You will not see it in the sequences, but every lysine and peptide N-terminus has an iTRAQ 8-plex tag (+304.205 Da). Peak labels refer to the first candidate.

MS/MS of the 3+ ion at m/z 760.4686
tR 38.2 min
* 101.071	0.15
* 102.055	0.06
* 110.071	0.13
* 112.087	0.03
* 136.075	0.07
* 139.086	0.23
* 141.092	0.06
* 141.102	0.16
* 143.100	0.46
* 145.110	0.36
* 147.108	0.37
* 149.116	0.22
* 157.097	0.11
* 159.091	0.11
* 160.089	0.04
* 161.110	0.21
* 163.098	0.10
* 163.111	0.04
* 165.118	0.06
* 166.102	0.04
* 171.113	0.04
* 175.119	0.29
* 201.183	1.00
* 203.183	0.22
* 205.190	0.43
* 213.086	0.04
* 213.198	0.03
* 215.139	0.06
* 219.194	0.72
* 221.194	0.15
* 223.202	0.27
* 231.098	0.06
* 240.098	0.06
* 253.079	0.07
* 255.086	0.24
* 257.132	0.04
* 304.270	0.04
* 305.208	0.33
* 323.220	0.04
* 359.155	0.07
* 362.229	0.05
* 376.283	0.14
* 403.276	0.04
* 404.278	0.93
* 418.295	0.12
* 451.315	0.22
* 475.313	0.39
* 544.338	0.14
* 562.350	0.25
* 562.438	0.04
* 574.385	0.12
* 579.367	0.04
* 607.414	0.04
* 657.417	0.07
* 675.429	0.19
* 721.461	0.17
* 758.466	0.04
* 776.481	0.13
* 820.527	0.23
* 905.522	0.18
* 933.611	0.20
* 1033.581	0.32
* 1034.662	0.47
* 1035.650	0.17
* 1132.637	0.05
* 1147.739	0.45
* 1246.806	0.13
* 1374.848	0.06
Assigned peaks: 175.119 [y1], 607.414 [y2], 721.461 [y3], 820.527 [y4], 933.611 [y5], 1034.662 [y6], 1147.739 [y7], 574.385 [y7++], 1246.806 [y8], 1374.848 [y9], 404.278 [b1], 475.313 [b2], 562.350 [b3], 675.429 [b4], 776.481 [b5], 905.522 [b6], 1033.581 [b7], 1132.637 [b8], 544.338 [b3-H2O], 657.417 [b4-H2O], 758.466 [b5-H2O], 376.283 [a1], 359.155 [int(TEQ)], 101.071 [immonium Q], 102.055 [immonium E], 112.087 [immonium R-NH3]
Sequence: VASITEQVLTLVNKR (0.99)
Elemental formula: C87[13C]14H179N27[15N]2O29; Precursor mass error: +0.3 ppm; Bond coverage: 14 of 14; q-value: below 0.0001; Neutral mass: 2278.384 Da; Stretches of unproven order: none

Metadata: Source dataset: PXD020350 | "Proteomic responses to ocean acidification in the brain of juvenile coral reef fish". The material is from Acanthochromis polyacanthus. Experimental condition: material: whole brain; time: juvenile, 5 weeks old; extract: protein, tryptic peptides, SCX fractionated; mixed channels: control and elevated CO2 (short-term, long-term, inter-generational) for sensitive and tolerant parental phenotypes. The sample was digested using trypsin. Source instrument: Q Exactive HF.